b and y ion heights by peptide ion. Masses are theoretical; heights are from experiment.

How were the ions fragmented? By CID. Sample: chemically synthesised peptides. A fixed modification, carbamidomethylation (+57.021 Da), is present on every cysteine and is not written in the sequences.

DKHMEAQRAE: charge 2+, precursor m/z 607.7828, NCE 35
moz = 244.129 i = 3 assignment = b2
moz = 375.199 i = 4 assignment = y3
moz = 381.188 i = 2 assignment = b3
moz = 417.692 i = 9 assignment = y7 2+
moz = 486.222 i = 100 assignment = y8 2+
moz = 498.738 i = 13 assignment = b8 2+
moz = 503.257 i = 4 assignment = y4
moz = 512.229 i = 7 assignment = b4
moz = 534.256 i = 15 assignment = b9 2+
moz = 550.269 i = 54 assignment = y9 2+
moz = 574.294 i = 13 assignment = y5
moz = 641.271 i = 6 assignment = b5
moz = 703.337 i = 24 assignment = y6
moz = 712.308 i = 3 assignment = b6
moz = 834.377 i = 31 assignment = y7
moz = 840.367 i = 2 assignment = b7
moz = 971.436 i = 22 assignment = y8

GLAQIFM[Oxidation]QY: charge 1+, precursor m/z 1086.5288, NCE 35
moz = 310.140 i = 2 assignment = y2
moz = 370.208 i = 2 assignment = b4
moz = 457.175 i = 19 assignment = y3
moz = 483.293 i = 8 assignment = b5
moz = 604.244 i = 45 assignment = y4
moz = 630.361 i = 20 assignment = b6
moz = 717.328 i = 23 assignment = y5
moz = 777.396 i = 50 assignment = b7
moz = 845.386 i = 19 assignment = y6
moz = 905.455 i = 100 assignment = b8
moz = 916.423 i = 26 assignment = y7

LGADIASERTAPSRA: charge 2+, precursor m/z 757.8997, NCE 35
moz = 357.177 i = 3 assignment = b4
moz = 379.717 i = 5 assignment = y7 2+
moz = 430.241 i = 6 assignment = y4
moz = 470.261 i = 2 assignment = b5
moz = 487.754 i = 2 assignment = y9 2+
moz = 501.278 i = 5 assignment = y5
moz = 523.273 i = 3 assignment = y10 2+
moz = 579.815 i = 100 assignment = y11 2+
moz = 602.326 i = 7 assignment = y6
moz = 628.330 i = 3 assignment = b7
moz = 637.328 i = 3 assignment = y12 2+
moz = 672.847 i = 2 assignment = y13 2+
moz = 701.358 i = 2 assignment = y14 2+
moz = 713.376 i = 19 assignment = b14 2+
moz = 913.474 i = 4 assignment = b9
moz = 1014.521 i = 2 assignment = b10
moz = 1085.559 i = 9 assignment = b11

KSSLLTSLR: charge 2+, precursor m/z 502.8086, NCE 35
moz = 175.119 i = 3 assignment = y1
moz = 216.134 i = 4 assignment = b2
moz = 288.203 i = 2 assignment = y2
moz = 375.235 i = 8 assignment = y3
moz = 416.250 i = 3 assignment = b4
moz = 476.283 i = 35 assignment = y4
moz = 529.334 i = 5 assignment = b5
moz = 589.367 i = 27 assignment = y5
moz = 630.382 i = 2 assignment = b6
moz = 702.451 i = 12 assignment = y6
moz = 717.414 i = 1 assignment = b7
moz = 789.483 i = 42 assignment = y7
moz = 830.498 i = 4 assignment = b8
moz = 876.515 i = 100 assignment = y8

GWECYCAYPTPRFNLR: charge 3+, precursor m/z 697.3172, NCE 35
moz = 244.108 i = 15 assignment = b2
moz = 373.151 i = 2 assignment = b3
moz = 401.738 i = 3 assignment = y6 2+
moz = 402.246 i = 1 assignment = y3
moz = 452.262 i = 2 assignment = y7 2+
moz = 500.788 i = 34 assignment = y8 2+
moz = 533.181 i = 6 assignment = b4
moz = 549.314 i = 2 assignment = y4
moz = 582.320 i = 43 assignment = y9 2+
moz = 617.838 i = 20 assignment = y10 2+
moz = 779.385 i = 41 assignment = y12 2+
moz = 802.468 i = 1 assignment = y6
moz = 856.275 i = 4 assignment = b6
moz = 859.401 i = 78 assignment = y13 2+
moz = 923.922 i = 100 assignment = y14 2+
moz = 927.312 i = 12 assignment = b7
moz = 958.416 i = 2 assignment = b15 2+
moz = 1000.569 i = 2 assignment = y8
moz = 1090.376 i = 11 assignment = b8

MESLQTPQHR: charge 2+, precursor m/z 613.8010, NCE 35
moz = 175.119 i = 3 assignment = y1
moz = 261.090 i = 14 assignment = b2
moz = 312.178 i = 9 assignment = y2
moz = 348.122 i = 16 assignment = b3
moz = 383.701 i = 7 assignment = y6 2+
moz = 440.236 i = 13 assignment = y3
moz = 461.206 i = 6 assignment = b4
moz = 483.759 i = 59 assignment = y8 2+
moz = 526.745 i = 4 assignment = b9 2+
moz = 537.289 i = 100 assignment = y4
moz = 548.281 i = 7 assignment = y9 2+
moz = 589.265 i = 19 assignment = b5
moz = 638.337 i = 87 assignment = y5
moz = 690.313 i = 12 assignment = b6
moz = 766.395 i = 55 assignment = y6
moz = 879.480 i = 12 assignment = y7
moz = 915.424 i = 3 assignment = b8
moz = 966.512 i = 28 assignment = y8
moz = 1052.483 i = 13 assignment = b9
moz = 1095.554 i = 3 assignment = y9

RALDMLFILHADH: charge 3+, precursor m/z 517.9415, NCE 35
moz = 156.077 i = 4 assignment = y1
moz = 228.146 i = 1 assignment = b2
moz = 228.632 i = 3 assignment = b4 2+
moz = 240.104 i = 12 assignment = y4 2+
moz = 271.104 i = 8 assignment = y2
moz = 294.152 i = 3 assignment = b5 2+
moz = 296.646 i = 10 assignment = y5 2+
moz = 342.141 i = 18 assignment = y3
moz = 350.694 i = 6 assignment = b6 2+
moz = 353.188 i = 17 assignment = y6 2+
moz = 424.228 i = 16 assignment = b7 2+
moz = 426.722 i = 27 assignment = y7 2+
moz = 456.257 i = 21 assignment = b4
moz = 479.200 i = 75 assignment = y4
moz = 480.770 i = 23 assignment = b8 2+
moz = 483.264 i = 100 assignment = y8 2+
moz = 537.312 i = 4 assignment = b9 2+
moz = 548.784 i = 14 assignment = y9 2+
moz = 587.297 i = 30 assignment = b5
moz = 592.284 i = 69 assignment = y5
moz = 605.842 i = 12 assignment = b10 2+
moz = 606.298 i = 9 assignment = y10 2+
moz = 641.360 i = 31 assignment = b11 2+
moz = 662.840 i = 8 assignment = y11 2+
moz = 698.358 i = 5 assignment = y12 2+
moz = 698.874 i = 60 assignment = b12 2+
moz = 700.381 i = 48 assignment = b6
moz = 705.368 i = 26 assignment = y6
moz = 847.449 i = 47 assignment = b7
moz = 852.436 i = 14 assignment = y7
moz = 960.534 i = 18 assignment = b8
moz = 1073.618 i = 9 assignment = b9

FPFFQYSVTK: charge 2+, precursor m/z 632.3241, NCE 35
moz = 245.128 i = 9 assignment = b2
moz = 248.160 i = 4 assignment = y2
moz = 347.229 i = 2 assignment = y3
moz = 392.197 i = 8 assignment = b3
moz = 434.261 i = 6 assignment = y4
moz = 510.263 i = 10 assignment = y8 2+
moz = 539.265 i = 4 assignment = b4
moz = 558.790 i = 100 assignment = y9 2+
moz = 597.324 i = 16 assignment = y5
moz = 667.324 i = 4 assignment = b5
moz = 725.383 i = 27 assignment = y6
moz = 830.387 i = 3 assignment = b6
moz = 872.451 i = 38 assignment = y7
moz = 917.419 i = 1 assignment = b7
moz = 1016.488 i = 3 assignment = b8
moz = 1019.520 i = 47 assignment = y8
moz = 1116.572 i = 6 assignment = y9
moz = 1117.535 i = 4 assignment = b9

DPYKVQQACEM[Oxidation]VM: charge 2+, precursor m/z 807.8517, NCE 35
moz = 249.127 i = 1 assignment = y2
moz = 366.190 i = 1 assignment = b6 2+
moz = 376.150 i = 6 assignment = b3
moz = 396.162 i = 4 assignment = y3
moz = 430.219 i = 2 assignment = b7 2+
moz = 465.738 i = 3 assignment = b8 2+
moz = 504.245 i = 10 assignment = b4
moz = 525.205 i = 6 assignment = y4
moz = 545.753 i = 3 assignment = b9 2+
moz = 603.314 i = 16 assignment = b5
moz = 610.274 i = 3 assignment = b10 2+
moz = 620.280 i = 4 assignment = y10 2+
moz = 683.792 i = 43 assignment = b11 2+
moz = 685.235 i = 25 assignment = y5
moz = 701.812 i = 14 assignment = y11 2+
moz = 731.372 i = 35 assignment = b6
moz = 733.326 i = 100 assignment = b12 2+
moz = 750.338 i = 35 assignment = y12 2+
moz = 756.273 i = 21 assignment = y6
moz = 859.431 i = 31 assignment = b7
moz = 884.331 i = 19 assignment = y7
moz = 930.468 i = 33 assignment = b8
moz = 1012.390 i = 11 assignment = y8
moz = 1090.499 i = 15 assignment = b9
moz = 1111.458 i = 18 assignment = y9
moz = 1219.541 i = 8 assignment = b10
moz = 1239.553 i = 5 assignment = y10
moz = 1366.577 i = 7 assignment = b11
moz = 1402.616 i = 1 assignment = y11

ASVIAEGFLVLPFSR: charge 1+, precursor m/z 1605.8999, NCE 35
moz = 506.272 i = 13 assignment = y4
moz = 571.309 i = 2 assignment = b6
moz = 619.356 i = 8 assignment = y5
moz = 628.330 i = 1 assignment = b7
moz = 718.425 i = 5 assignment = y6
moz = 775.398 i = 5 assignment = b8
moz = 831.509 i = 6 assignment = y7
moz = 888.483 i = 5 assignment = b9
moz = 978.577 i = 3 assignment = y8
moz = 987.551 i = 5 assignment = b10
moz = 1035.599 i = 100 assignment = y9
moz = 1100.635 i = 1 assignment = b11
moz = 1164.641 i = 4 assignment = y10
moz = 1235.678 i = 5 assignment = y11
moz = 1348.762 i = 2 assignment = y12
moz = 1447.831 i = 2 assignment = y13

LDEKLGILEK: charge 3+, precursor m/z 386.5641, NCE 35
moz = 147.113 i = 3 assignment = y1
moz = 195.123 i = 2 assignment = y3 2+
moz = 229.118 i = 16 assignment = b2
moz = 276.155 i = 2 assignment = y2
moz = 300.174 i = 1 assignment = b5 2+
moz = 336.718 i = 2 assignment = y6 2+
moz = 358.161 i = 5 assignment = b3
moz = 400.766 i = 5 assignment = y7 2+
moz = 465.287 i = 45 assignment = y8 2+
moz = 486.256 i = 4 assignment = b4
moz = 502.324 i = 1 assignment = y4
moz = 506.290 i = 2 assignment = b9 2+
moz = 522.800 i = 100 assignment = y9 2+
moz = 559.345 i = 5 assignment = y5
moz = 656.361 i = 2 assignment = b6
moz = 672.429 i = 3 assignment = y6
moz = 769.445 i = 1 assignment = b7